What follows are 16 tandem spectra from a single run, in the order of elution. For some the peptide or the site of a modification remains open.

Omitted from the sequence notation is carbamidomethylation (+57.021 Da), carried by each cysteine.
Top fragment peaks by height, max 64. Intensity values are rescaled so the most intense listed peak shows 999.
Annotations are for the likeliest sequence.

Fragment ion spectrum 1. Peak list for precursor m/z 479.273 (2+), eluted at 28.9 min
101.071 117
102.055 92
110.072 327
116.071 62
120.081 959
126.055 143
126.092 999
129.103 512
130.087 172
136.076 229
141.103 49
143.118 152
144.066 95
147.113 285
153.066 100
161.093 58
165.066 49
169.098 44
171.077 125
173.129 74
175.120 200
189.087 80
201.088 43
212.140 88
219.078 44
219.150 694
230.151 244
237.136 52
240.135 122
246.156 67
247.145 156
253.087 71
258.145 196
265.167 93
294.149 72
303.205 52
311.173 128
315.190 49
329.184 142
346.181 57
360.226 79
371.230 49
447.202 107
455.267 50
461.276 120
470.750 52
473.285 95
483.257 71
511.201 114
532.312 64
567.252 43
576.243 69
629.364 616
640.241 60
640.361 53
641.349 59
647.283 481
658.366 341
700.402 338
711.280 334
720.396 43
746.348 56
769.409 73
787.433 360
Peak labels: y1 +K at 147.11, y3 +GV at 303.21, y4 +G at 360.23, y5 +T at 461.28, y6 +A at 532.31, y7 +P at 629.36, y7 2+ at 315.19, y8 +A at 700.40, y9 +S at 787.43, b2 +(ac)-KS at 258.15, b3 +A at 329.18, y1-H2O at 129.10, y1-NH3 at 130.09, b2-H2O at 240.14, b3-H2O at 311.17, a1 at 143.12, a2 at 230.15, int(PATGGV) at 483.26
ID: (ac)-KSAPATGGVK
Confidence in the match: favoured, 70%
Other possibilities: K(ac)SAPATGGVK, outside chance, 15%

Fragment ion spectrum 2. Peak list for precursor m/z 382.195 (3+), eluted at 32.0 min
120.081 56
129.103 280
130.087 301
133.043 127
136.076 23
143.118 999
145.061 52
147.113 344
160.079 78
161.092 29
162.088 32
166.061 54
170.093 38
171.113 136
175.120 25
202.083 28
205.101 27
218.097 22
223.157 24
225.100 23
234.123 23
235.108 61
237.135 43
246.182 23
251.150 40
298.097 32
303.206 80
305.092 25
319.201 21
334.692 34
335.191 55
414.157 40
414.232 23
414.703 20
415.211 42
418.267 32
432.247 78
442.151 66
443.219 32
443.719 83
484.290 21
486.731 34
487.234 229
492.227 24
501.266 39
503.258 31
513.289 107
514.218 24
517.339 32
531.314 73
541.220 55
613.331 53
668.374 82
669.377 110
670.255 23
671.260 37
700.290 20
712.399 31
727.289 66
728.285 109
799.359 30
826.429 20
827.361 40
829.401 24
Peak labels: y1 +K at 147.11, y2 +V at 246.18, y3 +G at 303.21, y4 +E at 432.25, y5 +V at 531.31, y6 +H at 668.37, y6 2+ at 334.69, y7 2+ +C at 414.70, y8 2+ +G at 443.22, y9 2+ +S at 486.73, b2 +GL at 171.11, y1-H2O at 129.10, y1-NH3 at 130.09, y4-H2O at 414.23, a2 at 143.12, int(SG) at 145.06, int(HV) at 237.14, int(CH) at 298.10, int(SGC) at 305.09, int(SGCH) at 442.15, immonium C(cam) at 133.04, y6 2+ 13C at 335.19, y8 2+ 13C at 443.72, y9 2+ 13C at 487.23, y6 13C at 669.38
ID: GLSGCHVEGVK at M+2
Confidence in the match: secure, 99%
Molecular formula: C47H79N15O16S
Theoretical neutral mass: 1141.5550 Da
Source protein: Juvenile hormone binding protein (an0128, Q402D8)
Residues: 82-92
Species: Bombyx mori
Order not fixed by the main ion series: G1-L2

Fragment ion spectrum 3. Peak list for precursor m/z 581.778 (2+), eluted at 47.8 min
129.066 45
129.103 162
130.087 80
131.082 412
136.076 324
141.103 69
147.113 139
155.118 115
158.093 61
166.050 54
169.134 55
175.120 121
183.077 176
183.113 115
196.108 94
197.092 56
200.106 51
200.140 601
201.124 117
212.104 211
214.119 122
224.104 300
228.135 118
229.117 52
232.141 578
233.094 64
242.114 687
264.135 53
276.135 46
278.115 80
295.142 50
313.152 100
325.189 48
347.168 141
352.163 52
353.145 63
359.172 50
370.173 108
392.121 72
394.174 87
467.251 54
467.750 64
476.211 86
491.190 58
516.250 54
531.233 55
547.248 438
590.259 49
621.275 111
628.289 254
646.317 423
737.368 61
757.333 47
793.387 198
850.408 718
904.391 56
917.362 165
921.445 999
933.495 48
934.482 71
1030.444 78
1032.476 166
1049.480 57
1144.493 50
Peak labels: y1 +R at 175.12, y2 +G at 232.14, y3 +D at 347.17, y4 +E at 476.21, y5 +A at 547.25, y6 +V at 646.32, y7 +F at 793.39, y8 +G at 850.41, y9 +A at 921.45, b2 +(ac)-AQ at 242.11, b3 +A at 313.15, b4 +G at 370.17, y1-NH3 at 158.09, y10-NH3 at 1032.48, y10-H2O 2+ at 516.25, b2-H2O at 224.10, b3-H2O at 295.14, b4-H2O at 352.16, b4-NH3 at 353.15, a2 at 214.12, int(AG) at 129.07, int(AGF) at 276.14
ID: (ac)-AQAGFVAEDGR
Confidence in the match: favoured, 80%

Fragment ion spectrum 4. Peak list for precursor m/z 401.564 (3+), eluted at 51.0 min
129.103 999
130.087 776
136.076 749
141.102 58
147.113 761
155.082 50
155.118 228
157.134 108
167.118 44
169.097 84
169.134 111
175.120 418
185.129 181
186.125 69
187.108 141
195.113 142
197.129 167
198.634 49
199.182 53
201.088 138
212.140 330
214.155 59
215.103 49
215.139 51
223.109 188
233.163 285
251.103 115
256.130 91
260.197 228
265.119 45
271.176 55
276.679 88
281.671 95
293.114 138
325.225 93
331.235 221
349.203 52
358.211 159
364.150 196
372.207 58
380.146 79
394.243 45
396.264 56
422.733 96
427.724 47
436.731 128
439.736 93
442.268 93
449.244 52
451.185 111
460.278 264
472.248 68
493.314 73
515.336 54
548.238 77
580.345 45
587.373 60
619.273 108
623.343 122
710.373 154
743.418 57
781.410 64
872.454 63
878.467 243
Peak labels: y1 +K at 147.11, y2 +I at 260.20, y3 +A at 331.24, y4 +E at 460.28, y5 +Y at 623.34, y6 +S at 710.37, y7 +A at 781.41, y8 +P at 878.47, y8 2+ at 439.74, b2 +(+26)-LG at 197.13, b3 +K at 325.23, b5 +PA at 493.31, b6 +S at 580.35, b7 +Y at 743.42, b7 2+ at 372.21, b8 +E at 872.45, b8 2+ at 436.73, b9 2+ +A at 472.25, y1-H2O at 129.10, y1-NH3 at 130.09, y4-H2O at 442.27, b6-H2O 2+ at 281.67, b8-H2O 2+ at 427.72, a2 at 169.13, int(PA-CO) at 141.10, int(AI-CO) at 157.13, int(PA) at 169.10, int(AI) at 185.13, int(GK) at 186.13, int(EA) at 201.09, int(SY-CO) at 223.11, int(SY) at 251.10, int(PAS) at 256.13, int(YE-CO) at 265.12, int(YE) at 293.11, int(YEA) at 364.15, int(SYE) at 380.15, int(ASYE) at 451.19, int(PASYE) at 548.24, int(PASYEA) at 619.27, immonium Y at 136.08
ID: (+26)-LGKPASYEAIK
Confidence in the match: probable, 85%
Theoretical neutral mass: 1201.6707 Da
Order not fixed by the main ion series: L1-G2

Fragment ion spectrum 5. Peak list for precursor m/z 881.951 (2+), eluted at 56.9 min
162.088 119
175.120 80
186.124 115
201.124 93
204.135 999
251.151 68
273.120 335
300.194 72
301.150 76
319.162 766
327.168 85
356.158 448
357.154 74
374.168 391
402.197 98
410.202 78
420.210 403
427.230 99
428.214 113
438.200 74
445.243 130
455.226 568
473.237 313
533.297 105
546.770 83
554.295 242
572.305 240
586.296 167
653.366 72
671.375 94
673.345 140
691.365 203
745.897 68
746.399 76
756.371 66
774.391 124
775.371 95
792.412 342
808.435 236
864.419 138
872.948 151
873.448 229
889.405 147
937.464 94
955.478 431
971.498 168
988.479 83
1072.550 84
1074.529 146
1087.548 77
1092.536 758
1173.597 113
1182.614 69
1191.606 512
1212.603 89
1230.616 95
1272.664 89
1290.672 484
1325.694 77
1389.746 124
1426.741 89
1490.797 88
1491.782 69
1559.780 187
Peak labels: y2 +GK at 204.14, y3 +N(deam) at 319.16, y4 +T at 420.21, y5 +L at 533.30, y7 +GT at 691.37, y8 +T at 792.41, y9 +Y at 955.48, y10 +H at 1092.54, y10 2+ at 546.77, y11 +V at 1191.61, y12 +V at 1290.67, y13 +V at 1389.75, y14 +T at 1490.80, y14 2+ at 745.90, b3 +SGQ at 273.12, b4 +T at 374.17, b5 +V at 473.24, b6 +V at 572.31, b7 +V at 671.38, b8 +H at 808.44, b9 +Y at 971.50, b10 +T at 1072.55, b12 +GT at 1230.62, b15 +LTN(deam) at 1559.78, y2-H2O at 186.12, y3-H2O at 301.15, y4-H2O at 402.20, y9-H2O at 937.46, y10-H2O at 1074.53, y11-H2O at 1173.60, y12-H2O at 1272.66, b4-H2O at 356.16, b5-H2O at 455.23, b6-H2O at 554.30, b7-H2O at 653.37, b12-H2O at 1212.60, b13-H2O at 1325.69, b14-H2O at 1426.74, a5 at 445.24, precursor-H2O 2+ at 872.95, precursor-NH3 2+ at 873.45, int(TV) at 201.12, int(TVV) at 300.19, y14 2+ 13C at 746.40
ID: SGQTVVVHYTGTLTN(deam)GK
Confidence in the match: secure, 99%
Molecular formula: C76H123N21O27
Theoretical neutral mass: 1761.8897 Da
Order not fixed by the main ion series: S1-Q3, G11-T12, G16-K17

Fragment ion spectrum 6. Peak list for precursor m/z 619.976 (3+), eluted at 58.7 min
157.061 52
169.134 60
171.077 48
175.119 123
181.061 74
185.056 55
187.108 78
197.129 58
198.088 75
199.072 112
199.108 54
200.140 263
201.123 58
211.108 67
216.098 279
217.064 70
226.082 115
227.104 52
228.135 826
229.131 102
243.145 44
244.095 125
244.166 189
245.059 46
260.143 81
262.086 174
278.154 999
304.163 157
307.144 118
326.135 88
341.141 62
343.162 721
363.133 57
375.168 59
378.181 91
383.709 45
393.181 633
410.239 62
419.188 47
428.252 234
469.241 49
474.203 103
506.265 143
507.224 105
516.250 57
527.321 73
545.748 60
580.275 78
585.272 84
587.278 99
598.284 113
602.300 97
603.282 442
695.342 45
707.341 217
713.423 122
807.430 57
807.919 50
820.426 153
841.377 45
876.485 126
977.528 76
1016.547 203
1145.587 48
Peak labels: y2 +CK at 307.14, y3 +A at 378.18, y4 +E at 507.22, y6 +SL at 707.34, y7 +L at 820.43, y9 +PV at 1016.55, y10 +E at 1145.59, y13 3+ +ENK at 506.27, b2 +NE at 244.10, b7 at 841.38, y5-H2O at 602.30, y5-NH3 at 603.28, b2-H2O at 226.08, a2 at 216.10, int(PENK) at 469.24, int(LEAC) at 474.20, int(PENKE) at 598.28, int(PENKEP) at 695.34
ID: NEPENKEPVLSLEACK at M+1
Confidence in the match: secure, 99%
Molecular formula: C78H129N21O29S
Theoretical neutral mass: 1855.8986 Da
Order not fixed by the main ion series: N1-E2, E4-K6, P8-V9, S11-L12, C15-K16

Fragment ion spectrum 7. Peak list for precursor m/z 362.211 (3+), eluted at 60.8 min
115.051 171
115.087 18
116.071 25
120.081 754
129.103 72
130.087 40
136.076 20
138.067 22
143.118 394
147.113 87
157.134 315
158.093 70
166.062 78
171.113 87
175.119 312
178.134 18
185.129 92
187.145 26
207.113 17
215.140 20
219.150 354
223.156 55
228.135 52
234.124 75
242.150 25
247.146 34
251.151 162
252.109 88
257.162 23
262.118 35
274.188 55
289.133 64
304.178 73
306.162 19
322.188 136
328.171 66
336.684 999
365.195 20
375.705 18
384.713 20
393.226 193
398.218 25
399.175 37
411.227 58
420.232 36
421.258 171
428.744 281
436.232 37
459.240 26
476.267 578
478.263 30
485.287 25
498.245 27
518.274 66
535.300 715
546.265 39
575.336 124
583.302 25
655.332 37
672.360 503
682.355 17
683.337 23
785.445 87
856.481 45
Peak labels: y1 +R at 175.12, y2 +V at 274.19, y3 +F at 421.26, y4 +N at 535.30, y5 +H at 672.36, y5 2+ at 336.68, y6 +L at 785.45, y6 2+ at 393.23, y7 +A at 856.48, y7 2+ at 428.74, y8 2+ +L at 485.29, b2 +GG at 115.05, b3 +L at 228.14, y1-NH3 at 158.09, y2-NH3 at 257.16, y4-NH3 at 518.27, y5-NH3 at 655.33, y5-NH3 2+ at 328.17, y6-NH3 2+ at 384.71, y7-NH3 2+ at 420.23, int(GL-CO) at 143.12, int(LA-CO) at 157.13, int(GL) at 171.11, int(LA) at 185.13, int(FV-CO) at 219.15, int(LH-CO) at 223.16, int(NF-CO) at 234.12, int(GLA) at 242.15, int(FV) at 247.15, int(LH) at 251.15, int(HN) at 252.11, int(NF) at 262.12, int(ALH) at 322.19, int(LHN) at 365.20, int(ALHN) at 436.23, int(HNFV) at 498.25, immonium F at 120.08
ID: GGLALHNFVR at M+1
Confidence in the match: probable, 90%
Molecular formula: C49H78N16O12
Theoretical neutral mass: 1082.5985 Da
Source protein: 10-formyltetrahydrofolate dehydrogenase (A0A8R2M4A7)
Residues: 231-240
Species: Bombyx mori
Order not fixed by the main ion series: none

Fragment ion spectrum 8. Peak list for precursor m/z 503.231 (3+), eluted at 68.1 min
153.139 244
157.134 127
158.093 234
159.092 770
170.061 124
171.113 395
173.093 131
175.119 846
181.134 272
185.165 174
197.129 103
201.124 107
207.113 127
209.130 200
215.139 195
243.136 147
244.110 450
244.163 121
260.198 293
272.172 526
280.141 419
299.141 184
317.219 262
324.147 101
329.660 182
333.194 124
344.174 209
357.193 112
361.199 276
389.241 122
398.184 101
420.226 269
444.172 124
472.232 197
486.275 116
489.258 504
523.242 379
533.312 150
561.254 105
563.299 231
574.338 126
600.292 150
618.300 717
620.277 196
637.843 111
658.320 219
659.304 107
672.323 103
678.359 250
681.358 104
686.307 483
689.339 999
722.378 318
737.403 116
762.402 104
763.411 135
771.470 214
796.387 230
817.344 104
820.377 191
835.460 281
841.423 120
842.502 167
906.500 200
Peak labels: y1 +R at 175.12, y2 +W at 361.20, y3 +Q at 489.26, y4 +E at 618.30, y5 +A at 689.34, y6 +M at 820.38, b3 +AAH at 280.14, b5 +WG at 523.24, b6 +Y at 686.31, b7 +M at 817.34, y1-NH3 at 158.09, y2-NH3 at 344.17, y3-NH3 at 472.23, y4-H2O at 600.29, int(WG) at 244.11, int(HW) at 324.15, immonium W at 159.09
ID: AAHWGYMAEQWR at M+2
Confidence in the match: secure, 99%
Molecular formula: C69H92N20O17S
Theoretical neutral mass: 1504.6670 Da
Source protein: Trehalase (P32358)
Residues: 369-380
Species: Bombyx mori
Order not fixed by the main ion series: A1-H3, W4-G5

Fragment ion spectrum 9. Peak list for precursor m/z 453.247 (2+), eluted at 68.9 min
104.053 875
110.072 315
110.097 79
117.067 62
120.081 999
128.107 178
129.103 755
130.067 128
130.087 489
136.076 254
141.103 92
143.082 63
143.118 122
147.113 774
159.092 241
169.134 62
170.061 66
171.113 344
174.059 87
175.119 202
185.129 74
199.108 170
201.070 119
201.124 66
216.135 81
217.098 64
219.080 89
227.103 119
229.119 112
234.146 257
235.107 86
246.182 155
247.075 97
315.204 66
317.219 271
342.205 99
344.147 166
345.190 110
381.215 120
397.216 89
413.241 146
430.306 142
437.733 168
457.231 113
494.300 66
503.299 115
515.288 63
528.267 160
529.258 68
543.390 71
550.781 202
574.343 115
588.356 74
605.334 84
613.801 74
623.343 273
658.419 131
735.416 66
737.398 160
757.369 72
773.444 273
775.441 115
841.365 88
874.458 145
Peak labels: y1 +K at 147.11, y2 +V at 246.18, y3 +A at 317.22, y4 +L at 430.31, y5 +I at 543.39, y6 +D at 658.42, y7 +D at 773.44, b2 +MD at 247.08, y1-H2O at 129.10, y1-NH3 at 130.09, a2 at 219.08, int(DIL) at 342.21, int(DDI) at 344.15, int(DILA) at 413.24, int(DDIL) at 457.23, immonium M at 104.05
ID: MDDILAVK at M+1
Confidence in the match: secure, 99%
Molecular formula: C39H69N9O13S
Theoretical neutral mass: 903.4736 Da
Source protein: Ubiquitin-like domain-containing protein (A0A8R2QVD7)
Residues: 137-144
Species: Bombyx mori
Order not fixed by the main ion series: none

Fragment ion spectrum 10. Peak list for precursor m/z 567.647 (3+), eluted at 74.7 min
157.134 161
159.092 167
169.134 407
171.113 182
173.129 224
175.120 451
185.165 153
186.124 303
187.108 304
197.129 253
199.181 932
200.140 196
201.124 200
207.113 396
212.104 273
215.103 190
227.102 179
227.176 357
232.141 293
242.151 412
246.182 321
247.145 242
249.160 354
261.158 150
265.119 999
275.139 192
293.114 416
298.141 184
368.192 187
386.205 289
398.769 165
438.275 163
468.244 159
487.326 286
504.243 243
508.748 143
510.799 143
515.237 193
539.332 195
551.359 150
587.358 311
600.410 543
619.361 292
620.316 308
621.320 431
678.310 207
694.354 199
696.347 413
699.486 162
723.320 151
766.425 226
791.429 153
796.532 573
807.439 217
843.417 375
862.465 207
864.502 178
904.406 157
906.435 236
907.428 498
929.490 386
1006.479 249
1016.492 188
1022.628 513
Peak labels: y2 +VK at 246.18, y5 +GAI at 487.33, y6 +L at 600.41, y8 +PV at 796.53, y8 2+ at 398.77, y10 +PE at 1022.63, b2 +YE at 293.11, b6 at 678.31, b8 +PE at 904.41, a2 at 265.12, int(LGA) at 242.15, int(APE) at 298.14, int(EGKA) at 386.21, int(PVLGA) at 438.28, int(PVLGAI) at 551.36
ID: YEEGKAPEPVLGAIVK at M+1
Confidence in the match: probable, 90%
Molecular formula: C78H126N18O24
Theoretical neutral mass: 1698.9192 Da
Order not fixed by the main ion series: Y1-E2, E3-A6, P7-E8, P9-V10, G12-I14, V15-K16

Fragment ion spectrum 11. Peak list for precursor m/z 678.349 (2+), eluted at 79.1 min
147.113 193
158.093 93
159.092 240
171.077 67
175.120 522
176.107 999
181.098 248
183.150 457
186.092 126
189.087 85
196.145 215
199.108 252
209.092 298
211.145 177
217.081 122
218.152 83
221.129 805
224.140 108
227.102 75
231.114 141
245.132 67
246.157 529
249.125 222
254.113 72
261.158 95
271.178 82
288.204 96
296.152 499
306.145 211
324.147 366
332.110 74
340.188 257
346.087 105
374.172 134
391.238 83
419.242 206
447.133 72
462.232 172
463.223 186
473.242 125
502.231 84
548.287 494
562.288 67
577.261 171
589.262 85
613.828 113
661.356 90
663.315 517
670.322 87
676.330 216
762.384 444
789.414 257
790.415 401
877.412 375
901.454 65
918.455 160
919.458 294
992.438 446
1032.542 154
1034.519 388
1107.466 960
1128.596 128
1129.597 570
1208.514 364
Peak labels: y1 +R at 175.12, y2 +A at 246.16, y4 +TD at 462.23, y5 +D at 577.26, y6 +V at 676.33, y7 +L at 789.41, y8 +E at 918.46, y10 +PL at 1128.60, b2 +EP at 227.10, y1-NH3 at 158.09, b2-H2O at 209.09, b3-H2O at 306.15, b6-H2O at 661.36, a2 at 199.11, y7 13C at 790.42, y8 13C at 919.46, y10 13C at 1129.60
ID: EPPLELVDTDAR at M+1
Confidence in the match: secure, 99%
Molecular formula: C58H95N15O22
Theoretical neutral mass: 1353.6776 Da
Source protein: Arp2/3 complex 34 kDa subunit (A0A8R1WKH7)
Residues: 204-215
Species: Bombyx mori
Order not fixed by the main ion series: E1-P2, P3-L4, T9-D10

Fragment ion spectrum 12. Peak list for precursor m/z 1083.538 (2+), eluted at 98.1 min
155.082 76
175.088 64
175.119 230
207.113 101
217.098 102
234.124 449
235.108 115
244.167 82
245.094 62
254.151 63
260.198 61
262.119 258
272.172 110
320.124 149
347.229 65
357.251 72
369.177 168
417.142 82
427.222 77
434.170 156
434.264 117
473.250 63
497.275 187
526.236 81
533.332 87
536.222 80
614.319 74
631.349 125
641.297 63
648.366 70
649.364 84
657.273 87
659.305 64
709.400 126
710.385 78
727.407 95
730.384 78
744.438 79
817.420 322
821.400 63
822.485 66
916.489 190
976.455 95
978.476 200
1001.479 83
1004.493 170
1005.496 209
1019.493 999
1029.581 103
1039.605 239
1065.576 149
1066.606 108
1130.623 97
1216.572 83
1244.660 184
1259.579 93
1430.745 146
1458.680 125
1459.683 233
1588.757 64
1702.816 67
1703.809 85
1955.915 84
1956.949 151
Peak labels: y1 +R at 175.12, y2 +P at 272.17, y4 +SN at 473.25, y7 +SGI at 730.38, y8 +S at 817.42, y9 +V at 916.49, y10 +L at 1029.58, y11 +T at 1130.62, y12 +N at 1244.66, y13 +W at 1430.75, b2 +AY at 235.11, y12-NH3 2+ at 614.32, b2-H2O at 217.10, a2 at 207.11
ID: AYLDGSQWNTLVSSGISNPR at M+1
Confidence in the match: secure, 99%
Molecular formula: C94H145N27O32
Theoretical neutral mass: 2164.0549 Da
Order not fixed by the main ion series: A1-Y2, L3-Q7, S14-I16, S17-N18

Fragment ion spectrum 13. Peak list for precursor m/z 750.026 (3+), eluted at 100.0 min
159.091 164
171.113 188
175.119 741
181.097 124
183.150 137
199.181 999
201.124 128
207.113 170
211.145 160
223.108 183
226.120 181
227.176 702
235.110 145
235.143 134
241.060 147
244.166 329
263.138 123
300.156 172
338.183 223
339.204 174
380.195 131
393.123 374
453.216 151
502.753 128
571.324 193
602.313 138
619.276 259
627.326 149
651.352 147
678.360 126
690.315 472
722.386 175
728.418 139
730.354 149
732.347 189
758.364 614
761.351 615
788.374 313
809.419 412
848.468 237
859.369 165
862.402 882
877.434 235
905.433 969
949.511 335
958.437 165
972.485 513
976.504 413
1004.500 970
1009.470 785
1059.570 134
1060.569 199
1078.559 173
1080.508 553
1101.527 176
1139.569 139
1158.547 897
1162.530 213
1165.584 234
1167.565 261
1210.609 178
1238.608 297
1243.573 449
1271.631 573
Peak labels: y1 +R at 175.12, y4 +CFH at 619.28, y5 +A at 690.32, y6 +A at 761.35, y7 +T at 862.40, y8 +F at 1009.47, y9 +A at 1080.51, y10 +Y at 1243.57, b6 at 627.33, b7 +M at 758.36, b8 +F at 905.43, b8 2+ at 453.22, b9 +V at 1004.50, b9 2+ at 502.75, b10 +Y at 1167.57, b11 +A at 1238.61, a8 at 877.43, a9 at 976.50, a10 at 1139.57, a11 at 1210.61, int(YA-CO) at 207.11, int(YA) at 235.11, int(VY-CO) at 235.14, int(VY) at 263.14
ID: ERINGGMFVYAFTAACFHR at M+1
Confidence in the match: secure, 99%
Molecular formula: C101H147N29O26S2
Theoretical neutral mass: 2246.0513 Da
Order not fixed by the main ion series: E1-G6, C16-H18

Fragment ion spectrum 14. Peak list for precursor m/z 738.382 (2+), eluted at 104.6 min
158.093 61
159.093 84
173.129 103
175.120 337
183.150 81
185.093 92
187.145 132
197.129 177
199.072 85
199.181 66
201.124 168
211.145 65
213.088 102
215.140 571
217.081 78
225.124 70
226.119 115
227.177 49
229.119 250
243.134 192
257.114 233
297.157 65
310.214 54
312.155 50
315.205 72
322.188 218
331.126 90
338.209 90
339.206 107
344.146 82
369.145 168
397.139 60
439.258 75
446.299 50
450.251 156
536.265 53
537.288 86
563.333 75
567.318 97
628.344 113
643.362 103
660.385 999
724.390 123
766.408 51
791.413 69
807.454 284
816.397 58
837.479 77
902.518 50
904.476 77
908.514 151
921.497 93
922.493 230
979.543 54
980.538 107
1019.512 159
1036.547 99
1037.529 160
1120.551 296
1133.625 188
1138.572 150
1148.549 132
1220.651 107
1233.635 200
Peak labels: y1 +R at 175.12, y2 +F at 322.19, y3 +Q at 450.25, y4 +I at 563.33, y5 +P at 660.39, y6 +F at 807.45, y7 +N(-nh3) at 904.48, y8 +D at 1019.51, y9 +T at 1120.55, y10 +I at 1233.64, b2 +EI at 243.13, y1-NH3 at 158.09, y5-NH3 at 643.36, b2-H2O at 225.12, b3-H2O at 338.21, b4-H2O at 439.26, a2 at 215.14, int(PI-CO) at 183.15, int(TD-H2O) at 199.07, int(II-CO) at 199.18, int(PI) at 211.15, int(TD) at 217.08, int(II) at 227.18, int(PIQ) at 339.21
ID: EIITDN(-nh3)FPIQFR
Confidence in the match: favoured, 65%

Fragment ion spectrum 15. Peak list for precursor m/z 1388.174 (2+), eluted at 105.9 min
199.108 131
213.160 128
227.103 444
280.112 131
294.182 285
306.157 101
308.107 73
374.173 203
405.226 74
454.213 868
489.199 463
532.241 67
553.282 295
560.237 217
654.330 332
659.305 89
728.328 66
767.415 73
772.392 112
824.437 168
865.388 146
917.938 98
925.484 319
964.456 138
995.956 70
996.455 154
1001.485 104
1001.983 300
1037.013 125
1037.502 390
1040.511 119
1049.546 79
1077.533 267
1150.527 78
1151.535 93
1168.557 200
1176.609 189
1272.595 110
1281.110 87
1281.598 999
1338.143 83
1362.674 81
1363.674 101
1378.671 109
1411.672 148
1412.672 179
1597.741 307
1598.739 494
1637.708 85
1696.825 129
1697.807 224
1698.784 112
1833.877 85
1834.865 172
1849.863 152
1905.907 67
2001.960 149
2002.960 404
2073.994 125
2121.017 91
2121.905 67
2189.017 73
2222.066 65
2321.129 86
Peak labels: y2 +FK at 294.18, y3 +C at 454.21, y4 +V at 553.28, y5 +T at 654.33, y6 +L at 767.42, y7 +G at 824.44, y8 +T at 925.48, y9 +D at 1040.51, y12 +GWQ(deam) at 1412.67, y14 +GE at 1598.74, y15 +V at 1697.81, y16 +H at 1834.87, y16 2+ at 917.94, y17 +A at 1905.91, y18 +P at 2002.96, y18 2+ at 1001.98, y19 +A at 2073.99, y19 2+ at 1037.50, y20 +D at 2189.02, y21 2+ +F at 1168.56, y23 2+ +PE at 1281.60, y24 2+ +L at 1338.14, b2 +VL at 213.16, b7 at 772.39, b10 +PAH at 1077.53, b11 +V at 1176.61, b13 +GE at 1362.67, b17 at 1849.86, b20 +TGL at 2121.02, b21 +T at 2222.07, b22 +V at 2321.13, y10-H2O at 1151.54, y23-H2O 2+ at 1272.60, b19-NH3 2+ at 995.96, precursor-H2O 2+ at 1378.67, int(PE-CO) at 199.11, int(PE) at 227.10, int(PAH) at 306.16, int(PEF) at 374.17, int(PAHV) at 405.23, b19-NH3 2+ 13C at 996.46, b13 13C at 1363.67
ID: VLPEFDAPAHVGEGWQ(deam)DTGLTVCFK at M+1
Confidence in the match: probable, 90%
Molecular formula: C126H184N30O39S
Theoretical neutral mass: 2773.3058 Da
Order not fixed by the main ion series: P3-E4, G12-E13, G14-Q16, F24-K25

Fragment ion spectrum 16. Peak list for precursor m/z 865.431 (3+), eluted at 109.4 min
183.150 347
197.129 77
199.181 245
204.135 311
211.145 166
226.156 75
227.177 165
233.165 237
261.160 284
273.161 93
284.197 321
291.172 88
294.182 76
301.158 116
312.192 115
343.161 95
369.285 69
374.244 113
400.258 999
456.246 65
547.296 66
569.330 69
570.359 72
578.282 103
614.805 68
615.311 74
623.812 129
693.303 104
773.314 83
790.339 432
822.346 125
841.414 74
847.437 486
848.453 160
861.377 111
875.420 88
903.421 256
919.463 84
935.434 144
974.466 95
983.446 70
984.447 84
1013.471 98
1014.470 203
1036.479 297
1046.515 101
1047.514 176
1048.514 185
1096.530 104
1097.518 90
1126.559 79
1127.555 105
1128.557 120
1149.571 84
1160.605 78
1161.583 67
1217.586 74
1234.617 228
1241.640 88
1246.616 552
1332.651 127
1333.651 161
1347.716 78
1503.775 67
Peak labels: y4 at 578.28, y5 +D at 693.30, y6 +E at 822.35, y7 +L at 935.43, y8 +T at 1036.48, y9 +L at 1149.57, y10 +P at 1246.62, y10 2+ at 623.81, b2 +IF at 261.16, b3 +L at 374.24, b11 at 1234.62, y10-H2O 2+ at 614.81, b9-NH3 at 1046.52, b11-NH3 at 1217.59, a2 at 233.17, int(PLT-H2O) at 294.18, int(PLT) at 312.19, y10-H2O 2+ 13C at 615.31, b9-NH3 13C at 1047.51, b9-NH3 13C2 at 1048.51
ID: IFLAPKYDDNGIPLTLEDNWMK at M+1
Confidence in the match: uncertain, 60%
Other possibilities: IFLAPKYDDN(deam)GIPLTLEDNWMK, outside chance, 30%
Source protein: Arylphorin (733005, Q1HPP4)
Residues: 528-549
Species: Bombyx mori

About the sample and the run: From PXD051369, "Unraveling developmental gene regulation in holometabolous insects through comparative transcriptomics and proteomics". Source species: Bombyx mori. Developmental time course of the silkworm Bombyx mori covering egg, larval, pupal and adult stages, profiled by paired proteomics and 3' RNA-seq from the same whole-animal samples. Five pooled replicates per timepoint were measured by label-free single-shot proteomics to characterise stage-specific protein dynamics and compare them with transcripts and with Drosophila melanogaster. Protein cleavage by trypsin. MS instrument: Orbitrap Exploris 480 | fragmentation: HCD.